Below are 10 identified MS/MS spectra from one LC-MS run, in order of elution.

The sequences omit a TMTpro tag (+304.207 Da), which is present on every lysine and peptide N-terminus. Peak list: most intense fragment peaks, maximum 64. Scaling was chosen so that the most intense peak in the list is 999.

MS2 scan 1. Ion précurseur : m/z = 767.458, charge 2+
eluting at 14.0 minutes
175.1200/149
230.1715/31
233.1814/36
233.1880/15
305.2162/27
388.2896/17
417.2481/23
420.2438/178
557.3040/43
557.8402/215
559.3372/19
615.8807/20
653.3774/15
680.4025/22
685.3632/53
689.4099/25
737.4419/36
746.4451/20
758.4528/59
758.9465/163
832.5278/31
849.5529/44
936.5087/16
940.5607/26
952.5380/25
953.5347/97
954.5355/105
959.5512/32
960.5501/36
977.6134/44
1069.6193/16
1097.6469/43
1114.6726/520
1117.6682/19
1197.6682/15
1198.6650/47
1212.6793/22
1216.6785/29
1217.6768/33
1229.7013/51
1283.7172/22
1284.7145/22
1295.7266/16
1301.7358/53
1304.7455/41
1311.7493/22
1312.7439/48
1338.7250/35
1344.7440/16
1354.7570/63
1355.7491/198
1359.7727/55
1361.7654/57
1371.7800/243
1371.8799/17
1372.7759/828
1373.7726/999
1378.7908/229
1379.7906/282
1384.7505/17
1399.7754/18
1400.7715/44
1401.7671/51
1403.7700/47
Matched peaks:
| m/z | ion |
|---|---|
| 175.12 | y1 |
| 305.22 | intact tag |
| 417.25 | y3 |
| 420.24 | b1 |
| 557.30 | b2 |
| 557.84 | y6²⁺ |
| 559.34 | b4²⁺ |
| 615.88 | b5²⁺ |
| 680.40 | b6²⁺ |
| 685.36 | b3 |
| 758.45 | precursor-H2O²⁺ |
| 758.95 | precursor-NH3²⁺ |
| 832.53 | y4-NH3 |
| 849.55 | y4 |
| 977.61 | y5 |
| 1097.65 | y6-NH3 |
| 1114.67 | y6 |
| 1117.67 | b4 |
Rank 1: DHQKLER
Match confidence: firm, 99%
Chemical formula: C54[13C]14H114N16[15N]4O19
Matched intensity: 29%

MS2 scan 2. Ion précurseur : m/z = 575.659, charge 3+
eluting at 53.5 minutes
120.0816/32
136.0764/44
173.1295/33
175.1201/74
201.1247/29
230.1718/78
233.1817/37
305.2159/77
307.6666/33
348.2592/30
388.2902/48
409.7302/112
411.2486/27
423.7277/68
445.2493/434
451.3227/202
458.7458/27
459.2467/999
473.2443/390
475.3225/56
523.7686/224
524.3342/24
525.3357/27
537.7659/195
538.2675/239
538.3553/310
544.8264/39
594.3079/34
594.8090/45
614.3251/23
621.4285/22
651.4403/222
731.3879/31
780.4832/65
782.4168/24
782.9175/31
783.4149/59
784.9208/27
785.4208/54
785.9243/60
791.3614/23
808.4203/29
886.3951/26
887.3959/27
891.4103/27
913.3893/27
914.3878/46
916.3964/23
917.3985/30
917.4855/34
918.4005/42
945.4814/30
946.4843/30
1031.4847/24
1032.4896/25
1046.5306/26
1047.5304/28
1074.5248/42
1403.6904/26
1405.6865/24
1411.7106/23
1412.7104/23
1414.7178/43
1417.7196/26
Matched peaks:
| m/z | ion |
|---|---|
| 305.22 | intact tag |
| 451.32 | y1 |
| 538.36 | y2 |
| 544.83 | y8²⁺ |
| 651.44 | y3 |
| 780.48 | y4 |
| 917.49 | a7 |
| 945.48 | b7 |
| 946.48 | b7 M+1 |
| 1046.53 | a8 |
| 1047.53 | a8 M+1 |
| 1074.52 | b8 |
Rank 1: M[Oxidation]GQPGGPELSK
Match confidence: firm, 99%
Chemical formula: C62[13C]14H127N15[15N]4O23S
Matched intensity: 21%

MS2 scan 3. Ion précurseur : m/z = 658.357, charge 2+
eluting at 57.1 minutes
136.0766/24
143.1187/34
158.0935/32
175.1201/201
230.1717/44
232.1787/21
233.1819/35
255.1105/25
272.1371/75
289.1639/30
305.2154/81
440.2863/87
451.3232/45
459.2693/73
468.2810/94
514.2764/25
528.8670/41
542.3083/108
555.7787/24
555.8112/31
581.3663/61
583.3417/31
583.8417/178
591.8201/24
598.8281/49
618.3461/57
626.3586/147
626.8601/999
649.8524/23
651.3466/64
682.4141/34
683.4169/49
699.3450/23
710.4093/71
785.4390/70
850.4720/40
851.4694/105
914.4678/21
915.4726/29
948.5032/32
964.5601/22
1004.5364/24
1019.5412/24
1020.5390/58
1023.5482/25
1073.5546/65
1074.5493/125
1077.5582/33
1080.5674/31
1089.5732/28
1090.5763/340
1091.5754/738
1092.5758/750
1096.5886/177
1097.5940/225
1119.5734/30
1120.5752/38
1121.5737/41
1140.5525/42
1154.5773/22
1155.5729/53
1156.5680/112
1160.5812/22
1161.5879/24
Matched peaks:
| m/z | ion |
|---|---|
| 136.08 | imm(Y) |
| 158.09 | y1-NH3 |
| 175.12 | y1 |
| 272.14 | y2-NH3 |
| 289.16 | y2 |
| 305.22 | intact tag |
| 440.29 | a1 |
| 459.27 | y4 |
| 468.28 | b1 |
| 542.31 | y5-CH4SO |
| 581.37 | b2 |
| 626.36 | precursor-CH4SO²⁺ |
| 682.41 | a3 |
| 710.41 | b3 |
| 850.47 | b5-CH4SO |
| 914.47 | b5 |
Rank 1: YLEM[Oxidation]GINR
Match confidence: good, 90%
Chemical formula: C51[13C]7H95N13[15N]2O17S
Matched intensity: 19%

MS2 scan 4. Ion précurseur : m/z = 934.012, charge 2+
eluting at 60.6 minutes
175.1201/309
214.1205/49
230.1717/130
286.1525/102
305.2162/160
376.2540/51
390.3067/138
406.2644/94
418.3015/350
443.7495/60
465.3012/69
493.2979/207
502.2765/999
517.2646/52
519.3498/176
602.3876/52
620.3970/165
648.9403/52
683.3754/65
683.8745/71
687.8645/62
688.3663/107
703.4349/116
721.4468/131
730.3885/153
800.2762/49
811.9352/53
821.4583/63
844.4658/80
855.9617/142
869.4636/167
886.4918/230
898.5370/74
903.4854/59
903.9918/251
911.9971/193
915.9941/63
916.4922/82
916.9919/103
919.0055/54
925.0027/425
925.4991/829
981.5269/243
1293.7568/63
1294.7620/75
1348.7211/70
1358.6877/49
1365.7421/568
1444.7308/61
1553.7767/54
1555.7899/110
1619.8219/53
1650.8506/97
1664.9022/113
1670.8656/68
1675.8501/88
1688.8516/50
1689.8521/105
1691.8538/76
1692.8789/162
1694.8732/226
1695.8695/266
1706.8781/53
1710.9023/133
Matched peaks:
| m/z | ion |
|---|---|
| 175.12 | y1 |
| 286.15 | y3-NH3 |
| 305.22 | intact tag |
| 406.26 | b1 |
| 443.75 | y8²⁺ |
| 465.30 | a2 |
| 493.30 | b2 |
| 502.28 | y5 |
| 683.38 | b9²⁺ |
| 683.87 | b9²⁺ M+1 |
| 687.86 | y12²⁺ |
| 703.43 | b4 |
| 730.39 | y7 |
| 869.46 | y8-NH3 |
| 886.49 | y8 |
| 925.00 | precursor-H2O²⁺ |
| 925.50 | precursor-NH3²⁺ |
| 981.53 | b6 |
| 1348.72 | b9-NH3 |
| 1365.74 | b9 |
| 1444.73 | y13-NH3 |
Rank 1: TSPLYDRLDAQGAR
Match confidence: firm, 99%
Chemical formula: C74[13C]7H132N22[15N]2O26
Matched intensity: 53%

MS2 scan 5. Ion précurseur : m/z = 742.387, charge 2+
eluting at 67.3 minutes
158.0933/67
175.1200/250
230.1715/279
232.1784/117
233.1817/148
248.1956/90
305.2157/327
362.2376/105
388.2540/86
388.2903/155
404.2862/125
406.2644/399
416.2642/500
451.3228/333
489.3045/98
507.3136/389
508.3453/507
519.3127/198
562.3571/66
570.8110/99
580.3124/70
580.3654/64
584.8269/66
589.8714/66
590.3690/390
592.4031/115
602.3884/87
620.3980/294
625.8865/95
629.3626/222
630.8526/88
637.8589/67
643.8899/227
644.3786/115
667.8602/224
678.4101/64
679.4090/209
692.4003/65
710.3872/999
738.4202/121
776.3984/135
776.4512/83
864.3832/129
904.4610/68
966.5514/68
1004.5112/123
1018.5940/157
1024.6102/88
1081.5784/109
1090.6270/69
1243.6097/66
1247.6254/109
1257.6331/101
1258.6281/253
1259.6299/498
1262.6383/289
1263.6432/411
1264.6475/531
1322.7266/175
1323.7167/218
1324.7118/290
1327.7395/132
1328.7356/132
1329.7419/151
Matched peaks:
| m/z | ion |
|---|---|
| 158.09 | y1-NH3 |
| 175.12 | y1 |
| 305.22 | intact tag |
| 416.26 | y3 |
| 580.31 | b2 |
| 644.38 | y5 |
| 710.39 | precursor-CH4SO²⁺ |
| 776.40 | b4-CH4SO |
| 904.46 | y7 |
| 1004.51 | b6-CH4SO |
Rank 1: M[Oxidation]QMEIDQLR
Match confidence: good, 90%
Chemical formula: C55[13C]7H107N15[15N]2O20S2
Matched intensity: 21%

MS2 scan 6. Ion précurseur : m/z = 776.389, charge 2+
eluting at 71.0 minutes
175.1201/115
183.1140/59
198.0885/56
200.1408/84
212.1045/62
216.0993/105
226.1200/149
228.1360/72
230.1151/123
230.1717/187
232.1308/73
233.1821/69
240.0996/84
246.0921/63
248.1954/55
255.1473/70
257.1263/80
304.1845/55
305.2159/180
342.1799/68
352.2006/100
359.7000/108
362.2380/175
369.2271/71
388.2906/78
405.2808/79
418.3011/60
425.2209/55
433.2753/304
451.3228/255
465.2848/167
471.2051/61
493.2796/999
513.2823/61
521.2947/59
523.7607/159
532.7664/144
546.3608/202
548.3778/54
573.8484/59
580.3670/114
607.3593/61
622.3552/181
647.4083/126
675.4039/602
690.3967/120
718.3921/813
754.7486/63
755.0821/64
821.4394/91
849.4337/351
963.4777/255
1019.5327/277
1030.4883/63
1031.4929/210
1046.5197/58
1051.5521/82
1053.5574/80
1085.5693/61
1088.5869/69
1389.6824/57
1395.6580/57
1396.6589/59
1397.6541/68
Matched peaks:
| m/z | ion |
|---|---|
| 232.13 | y2 |
| 305.22 | intact tag |
| 342.18 | y3-H2O |
| 362.24 | b1 |
| 465.28 | a2 |
| 471.21 | int(PQMN) |
| 493.28 | b2 |
| 690.40 | a4 |
| 718.39 | b4 |
| 821.44 | a5 |
| 849.43 | b5 |
| 963.48 | b6 |
| 1046.52 | b7-H2O |
Rank 1: GMPQMNTQQVN
Match confidence: firm, 99%
Chemical formula: C57[13C]7H107N17[15N]2O21S2
Matched intensity: 38%

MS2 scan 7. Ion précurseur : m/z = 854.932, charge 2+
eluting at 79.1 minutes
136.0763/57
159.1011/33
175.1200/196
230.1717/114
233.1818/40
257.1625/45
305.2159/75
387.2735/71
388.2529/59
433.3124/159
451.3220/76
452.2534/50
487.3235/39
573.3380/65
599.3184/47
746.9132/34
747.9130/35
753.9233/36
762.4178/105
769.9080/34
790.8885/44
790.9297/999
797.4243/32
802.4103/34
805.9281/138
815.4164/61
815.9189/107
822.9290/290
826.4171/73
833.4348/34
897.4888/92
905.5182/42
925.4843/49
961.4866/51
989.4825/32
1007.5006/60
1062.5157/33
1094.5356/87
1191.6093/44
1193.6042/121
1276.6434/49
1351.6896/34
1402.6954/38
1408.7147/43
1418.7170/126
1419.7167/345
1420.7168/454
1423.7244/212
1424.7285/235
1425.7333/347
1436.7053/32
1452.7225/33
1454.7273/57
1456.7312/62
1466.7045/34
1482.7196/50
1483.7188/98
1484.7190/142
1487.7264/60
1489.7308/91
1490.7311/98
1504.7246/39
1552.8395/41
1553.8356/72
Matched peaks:
| m/z | ion |
|---|---|
| 136.08 | imm(Y) |
| 175.12 | y1 |
| 257.16 | y2-NH3 |
| 305.22 | intact tag |
| 387.27 | y3 |
| 452.25 | b1 |
| 487.32 | b2-CH4SO |
| 573.34 | y5 |
| 762.42 | b5-CH4SO |
| 822.93 | precursor-CH4SO²⁺ |
| 826.42 | b5 |
| 925.48 | b6-CH4SO |
| 961.49 | a6 |
| 989.48 | b6 |
| 1007.50 | y9-CH4SO |
| 1094.54 | y10-CH4SO |
| 1193.60 | y11-CH4SO |
Rank 1: M[Oxidation]VSGMYM[Oxidation]GELVR
Match confidence: good, 90%
Chemical formula: C66[13C]7H122N16[15N]2O22S3
Matched intensity: 22%

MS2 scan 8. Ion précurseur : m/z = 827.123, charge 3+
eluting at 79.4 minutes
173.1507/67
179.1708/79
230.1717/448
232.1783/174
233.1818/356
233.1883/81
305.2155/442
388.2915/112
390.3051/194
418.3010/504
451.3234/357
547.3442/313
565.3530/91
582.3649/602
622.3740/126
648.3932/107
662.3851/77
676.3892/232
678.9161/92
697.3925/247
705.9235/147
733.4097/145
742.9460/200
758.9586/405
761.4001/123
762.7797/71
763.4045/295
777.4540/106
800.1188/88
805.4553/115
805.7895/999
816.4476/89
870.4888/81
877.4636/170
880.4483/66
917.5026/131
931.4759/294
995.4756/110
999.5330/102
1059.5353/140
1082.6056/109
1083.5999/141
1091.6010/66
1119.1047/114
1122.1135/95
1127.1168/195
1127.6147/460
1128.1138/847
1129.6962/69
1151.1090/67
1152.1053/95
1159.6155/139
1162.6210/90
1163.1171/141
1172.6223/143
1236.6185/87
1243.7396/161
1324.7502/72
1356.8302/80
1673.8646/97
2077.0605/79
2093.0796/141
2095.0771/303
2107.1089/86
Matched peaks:
| m/z | ion |
|---|---|
| 305.22 | intact tag |
| 390.31 | a1 |
| 418.30 | b1 |
| 451.32 | y1 |
| 547.34 | b2 |
| 565.35 | y4²⁺ |
| 582.36 | y2 |
| 622.37 | y5²⁺ |
| 648.39 | a3 |
| 662.39 | int(NKD) |
| 676.39 | b3 |
| 678.92 | y6²⁺ |
| 697.39 | y3 |
| 733.41 | b4 |
| 742.95 | y7²⁺ |
| 805.79 | precursor-CH4SO³⁺ |
| 816.45 | b5-CH4SO |
| 880.45 | b5 |
| 931.48 | b6-CH4SO |
| 995.48 | b6 |
| 1059.54 | b7-CH4SO |
| 1129.70 | y4 |
| 1172.62 | b8-CH4SO |
| 1236.62 | b8 |
| 1243.74 | y5 |
| 1356.83 | y6 |
Rank 1: IEEGM[Oxidation]DQINKDMK
Match confidence: firm, 99%
Chemical formula: C87[13C]21H182N20[15N]6O34S2
Matched intensity: 48%

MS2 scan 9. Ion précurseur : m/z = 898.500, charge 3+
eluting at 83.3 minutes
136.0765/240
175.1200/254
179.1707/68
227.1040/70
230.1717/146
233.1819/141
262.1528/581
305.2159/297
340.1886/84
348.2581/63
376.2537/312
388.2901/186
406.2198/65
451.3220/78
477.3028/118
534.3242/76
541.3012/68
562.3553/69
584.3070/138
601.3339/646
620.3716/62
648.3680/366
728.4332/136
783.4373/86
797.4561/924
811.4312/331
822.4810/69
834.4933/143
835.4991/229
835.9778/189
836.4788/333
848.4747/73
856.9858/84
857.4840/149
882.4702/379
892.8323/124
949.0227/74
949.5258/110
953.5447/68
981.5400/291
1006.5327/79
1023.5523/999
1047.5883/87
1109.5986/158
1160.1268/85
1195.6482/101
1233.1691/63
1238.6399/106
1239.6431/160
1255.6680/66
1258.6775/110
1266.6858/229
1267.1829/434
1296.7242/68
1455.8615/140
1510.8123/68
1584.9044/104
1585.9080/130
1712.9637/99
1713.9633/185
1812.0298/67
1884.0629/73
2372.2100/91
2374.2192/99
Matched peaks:
| m/z | ion |
|---|---|
| 136.08 | imm(Y) |
| 175.12 | y1 |
| 227.10 | int(PE) |
| 262.15 | y2 |
| 305.22 | intact tag |
| 340.19 | int(PLE) |
| 348.26 | a1 |
| 376.25 | b1 |
| 477.30 | b2 |
| 534.32 | b3 |
| 562.36 | int(EK) |
| 584.31 | y5-NH3 |
| 601.33 | y5 |
| 620.37 | a4 |
| 648.37 | b4 |
| 728.43 | y10²⁺ |
| 783.44 | a5 |
| 797.46 | y7 |
| 811.43 | b5 |
| 835.98 | b10²⁺ |
| 836.48 | b10²⁺ M+1 |
| 848.47 | y12-NH3²⁺ |
| 856.99 | y12²⁺ |
| 857.48 | y12²⁺ M+1 |
| 882.47 | b6 |
| 892.83 | precursor-NH3³⁺ |
| 949.02 | b12²⁺ |
| 949.53 | b12²⁺ M+1 |
| 953.54 | a7 |
| 981.54 | b7 |
| 1006.53 | y9-NH3 |
| 1023.55 | y9 |
| 1109.60 | b8 |
| 1238.64 | b9 |
| 1239.64 | b9 M+1 |
| 1455.86 | y10 |
| 1584.90 | y11 |
| 1585.91 | y11 M+1 |
| 1712.96 | y12 |
| 1713.96 | y12 M+1 |
| 1812.03 | y13 |
Rank 1: ATGNYAVQEKPEPVPLESR
Match confidence: firm, 99%
Chemical formula: C107[13C]14H195N27[15N]4O37
Matched intensity: 76%

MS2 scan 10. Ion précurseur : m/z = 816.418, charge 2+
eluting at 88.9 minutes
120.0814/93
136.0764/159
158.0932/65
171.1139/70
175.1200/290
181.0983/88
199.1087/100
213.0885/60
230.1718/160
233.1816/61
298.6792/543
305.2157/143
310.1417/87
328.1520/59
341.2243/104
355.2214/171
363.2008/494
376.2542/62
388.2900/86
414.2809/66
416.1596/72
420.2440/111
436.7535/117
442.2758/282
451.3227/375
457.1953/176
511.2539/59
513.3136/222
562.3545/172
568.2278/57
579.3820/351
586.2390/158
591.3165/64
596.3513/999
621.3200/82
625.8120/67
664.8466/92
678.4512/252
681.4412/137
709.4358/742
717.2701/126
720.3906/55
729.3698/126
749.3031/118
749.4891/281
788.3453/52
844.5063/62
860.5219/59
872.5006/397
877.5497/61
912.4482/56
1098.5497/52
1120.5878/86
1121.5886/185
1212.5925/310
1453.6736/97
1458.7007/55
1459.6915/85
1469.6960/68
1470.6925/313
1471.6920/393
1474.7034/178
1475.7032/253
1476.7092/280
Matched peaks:
| m/z | ion |
|---|---|
| 120.08 | imm(F) |
| 158.09 | y1-NH3 |
| 175.12 | y1 |
| 305.22 | intact tag |
| 363.20 | y3 |
| 420.24 | b1 |
| 591.32 | y5 |
| 621.32 | b3 |
| 720.39 | b4 |
| 912.45 | y8 |
| 1098.55 | y10 |
| 1212.59 | y11 |
Rank 1: DNSVSSFLDSTR
Match confidence: good, 90%
Chemical formula: C62[13C]7H111N17[15N]2O26
Matched intensity: 16%

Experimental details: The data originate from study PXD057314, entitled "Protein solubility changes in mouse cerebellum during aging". The sample was obtained from Mus musculus. Tissue fractions separated on short gels, in-gel trypsin digestion, TMT 18-plex labelling, pooling, basic pH RP offline fractionation, then nano C18 RP LC-MS/MS (90 min) on Orbitrap Exploris 480 in data-dependent HCD mode. The sample: run type: fraction series; material: cerebellum; fraction: 64. Digested with trypsin. Spectra from Orbitrap Exploris 480, fragmentation method HCD.